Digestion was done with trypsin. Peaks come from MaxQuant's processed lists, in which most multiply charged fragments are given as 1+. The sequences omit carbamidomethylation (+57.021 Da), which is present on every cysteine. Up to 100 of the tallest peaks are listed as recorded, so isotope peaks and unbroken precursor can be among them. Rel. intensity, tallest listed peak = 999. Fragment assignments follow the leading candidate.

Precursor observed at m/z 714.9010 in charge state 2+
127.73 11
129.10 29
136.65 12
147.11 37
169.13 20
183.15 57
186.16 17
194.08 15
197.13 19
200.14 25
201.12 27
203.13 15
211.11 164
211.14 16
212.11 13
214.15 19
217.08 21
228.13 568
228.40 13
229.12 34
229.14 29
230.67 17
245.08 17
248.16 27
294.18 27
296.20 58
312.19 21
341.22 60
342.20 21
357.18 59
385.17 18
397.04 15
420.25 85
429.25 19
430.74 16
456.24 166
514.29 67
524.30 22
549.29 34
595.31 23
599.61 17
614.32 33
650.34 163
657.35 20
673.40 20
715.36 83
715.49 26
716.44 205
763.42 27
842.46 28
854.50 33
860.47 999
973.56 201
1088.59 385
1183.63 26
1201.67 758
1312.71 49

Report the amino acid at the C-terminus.
The residue is lysine (K).

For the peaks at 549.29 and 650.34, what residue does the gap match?
The residue matching the gap of 101.05 is threonine (T), residue mass 101.05.

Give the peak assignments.
147.11 y1 +K | 248.16 y2 +T | 420.25 y4 +TA | 549.29 y5 +E | 650.34 y6 +T | 763.42 y7 +I | 860.47 y8 +P | 430.74 y8(2+) | 973.56 y9 +L | 1088.59 y10 +D | 1201.67 y11 +L | 228.13 b2 +VQ | 341.22 b3 +L | 456.24 b4 +D | 129.10 y1-H2O | 842.46 y8-H2O | 1312.71 y12-NH3 | 211.11 b2-NH3 | 200.14 a2 | 183.15 internal LP-CO | 201.12 internal LD-CO | 211.14 internal LP | 229.12 internal LD | 294.18 internal PIT-H2O | 312.19 internal PIT | 342.20 internal LDL | 357.18 internal QLD | 212.11 b2-NH3+i | 229.14 b2+i

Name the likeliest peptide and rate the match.
VQLDLPITETATK
Match probability: 99%

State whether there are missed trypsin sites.
No, none.

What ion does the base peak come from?
That peak, m/z 860.47, is y8: the last 8 residues (PITETATK), charge 1+.

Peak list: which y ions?
y1, y2, y4, y5, y6, y7, y8, y9, y10 and y11.

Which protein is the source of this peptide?
Uncharacterized protein LOC113492339 isoform X1 (LOC113492339, A0A7E5VBF2, Trichoplusia ni), residues 1853 to 1865.